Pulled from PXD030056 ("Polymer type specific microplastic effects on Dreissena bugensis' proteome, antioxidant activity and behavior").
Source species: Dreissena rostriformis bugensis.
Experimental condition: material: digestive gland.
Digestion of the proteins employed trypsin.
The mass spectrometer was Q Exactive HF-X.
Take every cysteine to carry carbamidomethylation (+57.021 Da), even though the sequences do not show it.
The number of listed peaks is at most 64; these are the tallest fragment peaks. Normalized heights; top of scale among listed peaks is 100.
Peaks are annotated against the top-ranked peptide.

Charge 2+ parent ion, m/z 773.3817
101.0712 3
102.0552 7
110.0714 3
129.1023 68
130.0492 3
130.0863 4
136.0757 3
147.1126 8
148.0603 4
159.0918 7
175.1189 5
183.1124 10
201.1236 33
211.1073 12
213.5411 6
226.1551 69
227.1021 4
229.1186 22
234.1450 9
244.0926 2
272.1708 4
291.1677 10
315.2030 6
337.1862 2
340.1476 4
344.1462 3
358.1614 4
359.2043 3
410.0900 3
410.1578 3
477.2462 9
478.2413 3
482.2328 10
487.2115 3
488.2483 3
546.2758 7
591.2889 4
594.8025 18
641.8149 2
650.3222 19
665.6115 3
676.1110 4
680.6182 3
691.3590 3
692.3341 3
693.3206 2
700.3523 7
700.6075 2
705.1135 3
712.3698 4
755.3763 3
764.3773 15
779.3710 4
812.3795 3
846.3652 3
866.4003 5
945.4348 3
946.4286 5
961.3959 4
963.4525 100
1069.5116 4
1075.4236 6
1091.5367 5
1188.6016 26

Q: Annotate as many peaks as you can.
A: 147.1126 y1 | 234.1450 y2 | 291.1677 y3 | 477.2462 y4 | 591.2889 y5 | 692.3341 y6 | 779.3710 y7 | 866.4003 y8 | 963.4525 y9 | 482.2328 y9^2 | 1091.5367 y10 | 546.2758 y10^2 | 1188.6016 y11 | 594.8025 y11^2 | 229.1186 b2 | 358.1614 b3 | 478.2413 b9^2 | 1069.5116 b10 | 129.1023 y1-H2O | 130.0863 y1-NH3 | 945.4348 y9-H2O | 946.4286 y9-NH3 | 650.3222 y12-H2O^2 | 700.3523 y13-NH3^2 | 211.1073 b2-H2O | 340.1476 b3-H2O | 102.0552 a1 | 201.1236 a2 | 764.3773 prec-H2O^2 | 226.1551 int PK | 227.1021 int EP | 487.2115 int PSSTN | 159.0918 W immonium

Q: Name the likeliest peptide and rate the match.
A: EVEPKPSSTNWGSK
Confidence: confident